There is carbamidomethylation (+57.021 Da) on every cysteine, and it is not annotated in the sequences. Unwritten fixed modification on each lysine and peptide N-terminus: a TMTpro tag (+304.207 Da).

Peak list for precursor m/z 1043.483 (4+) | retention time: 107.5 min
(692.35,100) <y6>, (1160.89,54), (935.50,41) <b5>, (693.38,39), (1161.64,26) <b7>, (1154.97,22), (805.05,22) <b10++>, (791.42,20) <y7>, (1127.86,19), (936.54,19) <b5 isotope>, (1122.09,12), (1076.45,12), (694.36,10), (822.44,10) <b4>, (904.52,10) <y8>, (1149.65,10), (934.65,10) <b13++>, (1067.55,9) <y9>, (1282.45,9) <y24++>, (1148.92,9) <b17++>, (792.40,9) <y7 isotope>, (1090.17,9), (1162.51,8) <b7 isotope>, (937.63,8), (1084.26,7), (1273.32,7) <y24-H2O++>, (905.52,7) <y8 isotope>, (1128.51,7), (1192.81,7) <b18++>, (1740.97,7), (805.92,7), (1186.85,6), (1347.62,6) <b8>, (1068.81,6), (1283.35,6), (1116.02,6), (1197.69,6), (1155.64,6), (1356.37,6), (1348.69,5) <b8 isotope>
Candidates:
  CVEELPEWNFDGSSTLQSEGSNSDMYLVPAAMFR (confidence 0.90)
Mods: only the fixed ones
Chemical formula: C175[13C]7H273N43[15N]2O61S3
Protein: Glutamine synthetase (GLUL, P15104)
Neutral mass: 4169.903 Da
Order taken from the database: C1-E4, P6-E7, N9-F10, D11-S13, S14-Q17, E19-M25, P29-R34

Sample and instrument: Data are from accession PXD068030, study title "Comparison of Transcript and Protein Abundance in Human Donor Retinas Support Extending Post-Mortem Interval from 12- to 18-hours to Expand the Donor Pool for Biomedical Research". Sample from Homo sapiens. Recorded for this sample: material: retina (macular punch inferior to fovea); mixed in multiplex: post-mortem interval 12 h and 18 h, 7 donors; fraction: high pH fraction 27% acetonitrile. enzyme=trypsin. Instrument and fragmentation method: Orbitrap Eclipse, CID. Fragment masses are of low resolution, good to about 0.5 m/z.